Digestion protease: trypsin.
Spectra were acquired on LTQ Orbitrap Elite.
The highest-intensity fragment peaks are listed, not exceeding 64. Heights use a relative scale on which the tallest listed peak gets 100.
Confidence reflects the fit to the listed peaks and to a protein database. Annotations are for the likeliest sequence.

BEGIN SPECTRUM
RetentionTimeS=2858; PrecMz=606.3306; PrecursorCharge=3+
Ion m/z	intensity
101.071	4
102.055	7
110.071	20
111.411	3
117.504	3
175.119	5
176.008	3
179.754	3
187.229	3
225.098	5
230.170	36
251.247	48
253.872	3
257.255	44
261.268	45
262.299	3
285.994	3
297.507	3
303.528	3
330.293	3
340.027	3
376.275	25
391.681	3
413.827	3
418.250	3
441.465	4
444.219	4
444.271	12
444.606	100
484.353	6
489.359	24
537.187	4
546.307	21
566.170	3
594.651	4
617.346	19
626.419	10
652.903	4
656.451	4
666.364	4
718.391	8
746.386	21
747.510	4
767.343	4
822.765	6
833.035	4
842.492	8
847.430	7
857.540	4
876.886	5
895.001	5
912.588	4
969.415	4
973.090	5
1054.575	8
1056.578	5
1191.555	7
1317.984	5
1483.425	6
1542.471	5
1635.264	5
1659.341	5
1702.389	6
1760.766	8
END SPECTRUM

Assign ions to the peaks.
376.275 is y1 +K[+229.1629]; 489.359 is y2 +I; 626.419 is y3 +H; 842.492 is y5 +SE; 418.250 is b2 +[+229.1629]-ST; 546.307 is b3 +Q; 617.346 is b4 +A; 746.386 is b5 +E; 847.430 is b6 +T; 1191.555 is b9 +QSE; 1054.575 is y7-NH3; 718.391 is a5; 101.071 is Q immonium; 102.055 is E immonium; 110.071 is H immonium; 230.170 is intact tag

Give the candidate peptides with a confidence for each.
1) [+229.1629]-STQAETQSEHIK[+229.1629] 99%

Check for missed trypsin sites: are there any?
It has none.